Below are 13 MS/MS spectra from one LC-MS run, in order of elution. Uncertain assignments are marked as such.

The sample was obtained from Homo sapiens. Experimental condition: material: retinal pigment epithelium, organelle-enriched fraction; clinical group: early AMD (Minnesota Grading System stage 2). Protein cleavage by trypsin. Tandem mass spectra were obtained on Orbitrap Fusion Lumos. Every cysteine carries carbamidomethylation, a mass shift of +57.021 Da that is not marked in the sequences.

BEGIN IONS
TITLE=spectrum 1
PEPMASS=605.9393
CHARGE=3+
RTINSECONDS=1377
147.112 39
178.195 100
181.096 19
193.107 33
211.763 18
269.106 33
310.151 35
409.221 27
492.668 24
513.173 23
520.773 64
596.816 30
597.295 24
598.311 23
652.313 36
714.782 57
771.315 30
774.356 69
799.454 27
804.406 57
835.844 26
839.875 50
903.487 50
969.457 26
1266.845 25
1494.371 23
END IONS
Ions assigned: 147.112 is y1 +K, 774.356 is y12++, 839.875 is y13++ +M, 269.106 is b2 +HM, 513.173 is b4 +ED, 714.782 is b11++, 771.315 is b12++ +I
Proposed sequence: HMEDYHTDRQDIQK
Reliability: 90%
Elemental formula: C75H114N24O27S; Precursor mass error: -2.5 ppm; Observed mass: 1814.796 Da

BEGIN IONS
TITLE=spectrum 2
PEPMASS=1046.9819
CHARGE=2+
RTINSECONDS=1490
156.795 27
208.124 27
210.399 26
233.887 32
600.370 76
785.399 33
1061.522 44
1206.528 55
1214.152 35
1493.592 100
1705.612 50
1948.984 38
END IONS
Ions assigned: 600.370 is y5, 1493.592 is b12
Proposed sequence: MRPYQSNQEDEDPDIKK
Reliability: 60%
Observed mass: 2091.949 Da

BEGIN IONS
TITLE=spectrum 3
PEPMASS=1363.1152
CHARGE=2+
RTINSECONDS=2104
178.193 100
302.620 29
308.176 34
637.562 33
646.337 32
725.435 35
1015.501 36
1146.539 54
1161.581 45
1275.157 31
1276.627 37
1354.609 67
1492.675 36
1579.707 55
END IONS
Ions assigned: 646.337 is y5, 1161.581 is y10, 1276.627 is y11 +D, 1492.675 is y13 +SE, 1579.707 is y14 +S, 1146.539 is b10, 1354.609 is precursor-NH3++
Proposed sequence: TESENQKESLSSEDNSQSVQEELK
Reliability: 60%
Observed mass: 2724.216 Da

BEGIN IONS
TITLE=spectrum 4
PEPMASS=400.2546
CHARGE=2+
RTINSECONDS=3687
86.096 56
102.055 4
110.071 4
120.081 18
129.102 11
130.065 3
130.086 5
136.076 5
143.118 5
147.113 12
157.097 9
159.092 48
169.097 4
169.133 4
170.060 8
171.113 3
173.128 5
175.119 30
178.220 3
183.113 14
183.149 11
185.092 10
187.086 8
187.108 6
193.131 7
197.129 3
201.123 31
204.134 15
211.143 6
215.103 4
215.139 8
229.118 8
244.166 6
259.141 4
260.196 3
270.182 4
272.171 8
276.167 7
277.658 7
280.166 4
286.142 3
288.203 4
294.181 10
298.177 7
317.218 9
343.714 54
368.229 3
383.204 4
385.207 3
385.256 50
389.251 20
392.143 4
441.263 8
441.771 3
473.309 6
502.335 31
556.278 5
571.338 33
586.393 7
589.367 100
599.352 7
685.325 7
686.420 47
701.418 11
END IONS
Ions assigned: 175.119 is y1 +R, 276.167 is y2 +T, 389.251 is y3 +L, 502.335 is y4 +L, 589.367 is y5 +S, 686.420 is y6 +P, 343.714 is y6++, 211.143 is b2 +LP, 298.177 is b3 +S, 259.141 is y2-NH3, 193.131 is b2-H2O, 280.166 is b3-H2O, 183.149 is a2, 270.182 is a3, 157.097 is internal PS-CO, 173.128 is internal SL-CO, 183.113 is internal SL-H2O, 185.092 is internal PS, 197.129 is internal LT-H2O, 201.123 is internal SL, 215.139 is internal LT, 86.096 is L/I immonium
Proposed sequence: LPSLLTR
Reliability: 99%
Elemental formula: C36H66N10O10; Precursor mass error: -2.1 ppm; Observed mass: 798.495 Da

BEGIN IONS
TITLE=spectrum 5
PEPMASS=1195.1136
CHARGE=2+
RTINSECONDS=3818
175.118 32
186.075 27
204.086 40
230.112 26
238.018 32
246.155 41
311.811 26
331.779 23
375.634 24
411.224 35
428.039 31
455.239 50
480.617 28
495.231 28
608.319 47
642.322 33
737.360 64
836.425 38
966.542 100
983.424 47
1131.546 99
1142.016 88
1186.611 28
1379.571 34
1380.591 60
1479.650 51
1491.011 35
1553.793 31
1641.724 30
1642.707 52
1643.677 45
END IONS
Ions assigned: 411.224 is y3 +TYK, 1553.793 is y13, 230.112 is b2 +TQ, 495.231 is b4 +QH, 608.319 is b5 +L, 737.360 is b6 +E, 836.425 is b7 +V, 1186.611 is precursor-NH3++
Proposed sequence: TQQHLEVTKVDVETELQTYK
Reliability: 90%
Elemental formula: C104H169N27O37; Precursor mass error: -1.9 ppm; Observed mass: 2388.213 Da

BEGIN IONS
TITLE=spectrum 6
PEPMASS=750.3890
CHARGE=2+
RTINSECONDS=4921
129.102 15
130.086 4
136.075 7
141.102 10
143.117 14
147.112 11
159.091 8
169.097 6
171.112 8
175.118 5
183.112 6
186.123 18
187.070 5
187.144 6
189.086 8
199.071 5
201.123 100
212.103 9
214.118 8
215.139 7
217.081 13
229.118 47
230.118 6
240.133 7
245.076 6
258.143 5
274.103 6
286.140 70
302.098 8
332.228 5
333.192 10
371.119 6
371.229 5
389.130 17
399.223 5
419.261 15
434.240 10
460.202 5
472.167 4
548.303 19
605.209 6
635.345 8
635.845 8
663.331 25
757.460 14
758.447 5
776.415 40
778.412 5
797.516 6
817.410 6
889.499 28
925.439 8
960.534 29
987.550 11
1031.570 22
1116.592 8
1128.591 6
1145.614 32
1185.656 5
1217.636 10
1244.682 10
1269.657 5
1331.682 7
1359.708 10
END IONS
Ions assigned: 147.112 is y1 +K, 333.192 is y2 +W, 434.240 is y3 +T, 757.460 is y6 +PLL, 987.550 is y8 +TE, 1116.592 is y9 +E, 1217.636 is y10 +T, 1331.682 is y11 +N, 169.097 is b2 +AP, 129.102 is y1-H2O, 130.086 is y1-NH3, 141.102 is a2, 159.091 is W immonium
Proposed sequence: APNTETEPLLTWK
Reliability: 90%
Elemental formula: C68H106N16O22; Precursor mass error: -2.2 ppm; Observed mass: 1498.763 Da

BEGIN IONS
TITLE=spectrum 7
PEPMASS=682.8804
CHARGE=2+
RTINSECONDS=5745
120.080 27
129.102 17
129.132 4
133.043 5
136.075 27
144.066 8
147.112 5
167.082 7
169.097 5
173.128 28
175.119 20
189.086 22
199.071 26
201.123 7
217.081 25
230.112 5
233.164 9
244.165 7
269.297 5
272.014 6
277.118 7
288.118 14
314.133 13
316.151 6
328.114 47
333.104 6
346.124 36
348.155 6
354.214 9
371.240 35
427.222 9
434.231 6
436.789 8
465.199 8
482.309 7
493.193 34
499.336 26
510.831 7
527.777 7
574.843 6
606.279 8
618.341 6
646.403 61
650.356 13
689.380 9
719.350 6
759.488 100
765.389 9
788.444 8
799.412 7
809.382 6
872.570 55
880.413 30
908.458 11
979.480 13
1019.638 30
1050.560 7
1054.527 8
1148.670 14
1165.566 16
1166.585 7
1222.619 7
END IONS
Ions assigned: 175.119 is y1 +R, 371.240 is y3 +PV, 499.336 is y4 +K, 646.403 is y5 +F, 759.488 is y6 +L, 872.570 is y7 +I, 436.789 is y7++, 1019.638 is y8 +F, 1148.670 is y9 +E, 574.843 is y9++, 217.081 is b2 +DT, 346.124 is b3 +E, 493.193 is b4 +F, 606.279 is b5 +I, 354.214 is y3-NH3, 482.309 is y4-NH3, 199.071 is b2-H2O, 328.114 is b3-H2O, 189.086 is a2, 465.199 is a4, 277.118 is internal EF, 120.080 is F immonium
Proposed sequence: DTEFILFKPVR
Reliability: 99%
Elemental formula: C65H101N15O17; Precursor mass error: -2.7 ppm; Observed mass: 1363.746 Da

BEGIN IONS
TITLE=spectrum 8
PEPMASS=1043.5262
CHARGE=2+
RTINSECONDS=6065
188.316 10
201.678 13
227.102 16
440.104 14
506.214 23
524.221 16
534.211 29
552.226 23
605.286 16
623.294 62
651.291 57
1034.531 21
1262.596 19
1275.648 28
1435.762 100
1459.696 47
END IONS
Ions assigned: 1435.762 is y12, 552.226 is b5, 651.291 is b6 +V, 1262.596 is b12, 534.211 is b5-H2O, 623.294 is b12-NH3++, 1034.531 is precursor-H2O++
Proposed sequence: EMGPHVPNVTSLCLQYIK
Reliability: 60%
Observed mass: 2085.038 Da

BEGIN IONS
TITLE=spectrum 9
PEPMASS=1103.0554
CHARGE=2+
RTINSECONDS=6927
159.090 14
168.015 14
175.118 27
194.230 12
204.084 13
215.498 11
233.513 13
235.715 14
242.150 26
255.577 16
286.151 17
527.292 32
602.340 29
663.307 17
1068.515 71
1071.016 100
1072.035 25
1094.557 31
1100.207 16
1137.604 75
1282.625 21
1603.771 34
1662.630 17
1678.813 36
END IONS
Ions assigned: 175.118 is y1 +R, 602.340 is y4 +WLQ, 1068.515 is y8, 1282.625 is y10 +VD, 1678.813 is y13 +PWL, 242.150 is b2 +LQ, 527.292 is b4 +ER, 1137.604 is b9, 1603.771 is b13, 286.151 is y2-NH3, 1094.557 is precursor-NH3++, 159.090 is W immonium
Proposed sequence: LQERPWLVDSYSEWLQR
Reliability: 90%
Elemental formula: C101H149N27O29; Precursor mass error: -2.4 ppm; Observed mass: 2204.096 Da

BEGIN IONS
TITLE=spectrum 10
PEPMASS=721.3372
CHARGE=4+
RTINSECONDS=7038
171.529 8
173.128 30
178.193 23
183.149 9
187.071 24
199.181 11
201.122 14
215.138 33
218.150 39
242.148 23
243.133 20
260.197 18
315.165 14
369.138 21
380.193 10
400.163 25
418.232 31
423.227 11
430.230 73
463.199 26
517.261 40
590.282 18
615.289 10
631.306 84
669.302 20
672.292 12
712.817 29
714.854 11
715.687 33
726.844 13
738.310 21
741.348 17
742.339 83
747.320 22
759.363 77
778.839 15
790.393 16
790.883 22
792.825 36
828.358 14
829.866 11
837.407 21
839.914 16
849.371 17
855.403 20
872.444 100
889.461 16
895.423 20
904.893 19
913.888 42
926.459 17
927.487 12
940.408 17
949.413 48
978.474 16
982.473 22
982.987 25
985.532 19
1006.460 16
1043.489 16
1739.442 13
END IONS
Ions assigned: 218.150 is y2 +AK, 430.230 is y4 +PD, 517.261 is y5 +S, 631.306 is y6 +N, 759.363 is y7 +Q, 872.444 is y8 +L, 985.532 is y9 +I, 837.407 is y15++, 243.133 is b2 +EL, 615.289 is b5 +EKD, 669.302 is b10++, 712.817 is b11++ +S, 792.825 is b12++ +C, 849.371 is b13++ +L, 913.888 is b14++ +E, 949.413 is b15++ +A, 201.122 is y2-NH3, 315.165 is y3-H2O, 741.348 is y7-H2O, 742.339 is y7-NH3, 904.893 is b14-H2O++, 940.408 is b15-H2O++, 215.138 is a2, 187.071 is internal DA, 242.148 is internal LQ
Proposed sequence: ELEKDMHYYQSCLEAILQNSPDAK
Reliability: 99%
Elemental formula: C124H192N32O43S2; Precursor mass error: -2.3 ppm; Observed mass: 2881.320 Da

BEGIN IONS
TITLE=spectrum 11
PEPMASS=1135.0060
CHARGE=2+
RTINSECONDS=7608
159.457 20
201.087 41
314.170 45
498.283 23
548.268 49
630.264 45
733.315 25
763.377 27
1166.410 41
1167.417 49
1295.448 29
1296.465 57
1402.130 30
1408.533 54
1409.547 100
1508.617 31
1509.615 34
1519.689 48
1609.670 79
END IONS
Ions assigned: 630.264 is y5, 1166.410 is y9, 1295.448 is y10 +E, 1408.533 is y11 +L, 201.087 is b2 +EA, 314.170 is b3 +L, 548.268 is b5 +YA, 1167.417 is y9 13C
Proposed sequence: EALYALTVLEMCMNHCGEK
Reliability: 90%
Elemental formula: C95H153N25O31S4; Precursor mass error: -3.2 ppm; Observed mass: 2267.997 Da

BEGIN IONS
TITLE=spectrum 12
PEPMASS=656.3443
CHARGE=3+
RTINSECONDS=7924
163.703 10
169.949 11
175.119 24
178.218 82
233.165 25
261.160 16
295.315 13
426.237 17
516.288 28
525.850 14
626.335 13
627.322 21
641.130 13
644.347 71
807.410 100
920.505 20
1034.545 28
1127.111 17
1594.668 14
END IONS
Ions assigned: 175.119 is y1 +R, 516.288 is y4 +NLN, 644.347 is y5 +Q, 807.410 is y6 +Y, 1034.545 is y8 +NI, 261.160 is b2 +FL, 627.322 is y5-NH3, 233.165 is a2
Proposed sequence: FLLSEETLNIYQNLNR
Reliability: 90%
Elemental formula: C88H139N23O28; Precursor mass error: -2.5 ppm; Observed mass: 1966.011 Da

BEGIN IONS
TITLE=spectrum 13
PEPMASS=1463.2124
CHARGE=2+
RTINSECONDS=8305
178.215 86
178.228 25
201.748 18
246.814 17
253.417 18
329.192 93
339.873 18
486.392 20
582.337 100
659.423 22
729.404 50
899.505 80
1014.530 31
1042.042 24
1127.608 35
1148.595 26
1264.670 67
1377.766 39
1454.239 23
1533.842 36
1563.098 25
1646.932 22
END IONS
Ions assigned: 329.192 is y3 +PGR, 582.337 is y6 +PGV, 729.404 is y7 +F, 899.505 is y9 +GI, 1014.530 is y10 +D, 1127.608 is y11 +L, 1264.670 is y12 +H, 1377.766 is y13 +L, 1533.842 is y15 +GV, 1646.932 is y16 +L
Proposed sequence: AEEMGNPDASYNLGVLHLDGIFPGVPGR
Reliability: 90%
Elemental formula: C129H197N35O41S; Precursor mass error: -0.8 ppm; Observed mass: 2924.410 Da